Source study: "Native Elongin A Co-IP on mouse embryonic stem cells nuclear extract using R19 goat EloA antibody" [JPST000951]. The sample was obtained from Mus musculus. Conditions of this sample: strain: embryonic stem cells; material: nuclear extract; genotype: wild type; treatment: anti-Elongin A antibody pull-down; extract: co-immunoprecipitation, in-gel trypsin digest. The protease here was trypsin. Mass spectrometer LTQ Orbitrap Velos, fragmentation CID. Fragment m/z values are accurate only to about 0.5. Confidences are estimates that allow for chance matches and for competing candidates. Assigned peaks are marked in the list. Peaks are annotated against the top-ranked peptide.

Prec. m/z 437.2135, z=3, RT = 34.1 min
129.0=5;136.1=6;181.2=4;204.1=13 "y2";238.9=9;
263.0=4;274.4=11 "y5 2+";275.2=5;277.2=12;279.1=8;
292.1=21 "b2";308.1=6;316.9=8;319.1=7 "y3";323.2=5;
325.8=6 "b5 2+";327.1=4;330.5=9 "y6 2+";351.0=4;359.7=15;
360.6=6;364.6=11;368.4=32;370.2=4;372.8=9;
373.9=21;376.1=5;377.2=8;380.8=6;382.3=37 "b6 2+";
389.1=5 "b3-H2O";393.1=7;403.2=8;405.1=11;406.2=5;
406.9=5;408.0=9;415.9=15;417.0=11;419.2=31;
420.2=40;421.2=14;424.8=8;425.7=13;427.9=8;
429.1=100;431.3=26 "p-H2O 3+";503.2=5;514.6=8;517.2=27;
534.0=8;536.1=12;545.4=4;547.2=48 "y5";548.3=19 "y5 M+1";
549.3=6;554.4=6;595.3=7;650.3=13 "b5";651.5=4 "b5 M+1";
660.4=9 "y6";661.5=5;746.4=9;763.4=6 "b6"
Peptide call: YKDDQLLDDGK [almost certain]
Elemental formula: C56H88N14O22
Theoretical neutral mass: 1308.6198 Da
Mass error: -0.8 ppm
Share of listed intensity explained: 29%
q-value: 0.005
Protein match: Elongin-B (Elob, P62869)
Measured neutral mass: 1308.619 Da
Termini: one end was not made by the enzyme
Order not shown by the fragments: Y1-K2, D3-Q5, L7-D8, G10-K11